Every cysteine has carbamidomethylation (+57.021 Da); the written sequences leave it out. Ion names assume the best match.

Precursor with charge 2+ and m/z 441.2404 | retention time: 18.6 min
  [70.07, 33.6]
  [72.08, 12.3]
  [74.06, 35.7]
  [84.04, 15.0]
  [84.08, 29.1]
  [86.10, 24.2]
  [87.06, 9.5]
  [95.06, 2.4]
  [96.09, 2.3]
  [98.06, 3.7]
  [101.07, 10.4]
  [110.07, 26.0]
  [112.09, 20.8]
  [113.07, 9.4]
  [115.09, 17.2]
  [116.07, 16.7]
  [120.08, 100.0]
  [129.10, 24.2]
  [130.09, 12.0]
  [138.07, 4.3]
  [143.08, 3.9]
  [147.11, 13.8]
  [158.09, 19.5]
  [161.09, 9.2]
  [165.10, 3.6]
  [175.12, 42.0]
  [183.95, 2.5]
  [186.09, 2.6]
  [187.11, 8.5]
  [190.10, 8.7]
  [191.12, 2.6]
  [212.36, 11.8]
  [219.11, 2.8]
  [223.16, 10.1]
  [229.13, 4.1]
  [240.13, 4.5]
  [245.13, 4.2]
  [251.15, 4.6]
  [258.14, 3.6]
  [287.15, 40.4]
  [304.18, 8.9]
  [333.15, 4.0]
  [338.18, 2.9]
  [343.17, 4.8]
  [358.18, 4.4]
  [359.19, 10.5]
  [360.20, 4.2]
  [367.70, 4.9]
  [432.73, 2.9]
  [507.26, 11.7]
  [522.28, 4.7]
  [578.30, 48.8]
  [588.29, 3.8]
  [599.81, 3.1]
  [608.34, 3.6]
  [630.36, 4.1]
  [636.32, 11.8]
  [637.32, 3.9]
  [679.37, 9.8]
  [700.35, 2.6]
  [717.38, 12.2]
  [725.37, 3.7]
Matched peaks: N immonium (87.06); R-NH3 immonium (112.09); F immonium (120.08); y1-NH3 (158.09); y1 (175.12); int NA (186.09); int AF-CO (191.12); int AF (219.11); y2-NH3 (229.13); b2-NH3 (287.15); b2 (304.18); int AFN (333.15); y3-NH3 (343.17); b3-NH3 (358.18); y6-NH3²⁺ (359.19); y3 (360.20); y6²⁺ (367.70); precursor-NH3²⁺ (432.73); y4 (507.26); b4 (522.28); y5 (578.30); b5 (636.32); y6-NH3 (717.38)
Call: FRAFNAR (confident)
Modified residues: none | Molecular formula: C40H60N14O9 | Precursor error: -0.6 ppm | Backbone bonds with an ion: 6 of 6

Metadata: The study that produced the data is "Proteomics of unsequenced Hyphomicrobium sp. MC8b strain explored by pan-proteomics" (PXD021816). Sampled organism(s): Hyphomicrobium sp. MC8b. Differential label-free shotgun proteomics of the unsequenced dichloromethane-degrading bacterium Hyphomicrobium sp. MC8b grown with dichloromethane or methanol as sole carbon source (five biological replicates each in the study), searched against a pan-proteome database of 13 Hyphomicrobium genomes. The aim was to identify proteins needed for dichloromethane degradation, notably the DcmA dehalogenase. Experimental condition: strain: MC8b; material: cells; medium: mineral minimal medium; time: exponential phase; genome: PRJEB40967. Proteins were subjected to digestion with trypsin. Which instrument? Q Exactive HF.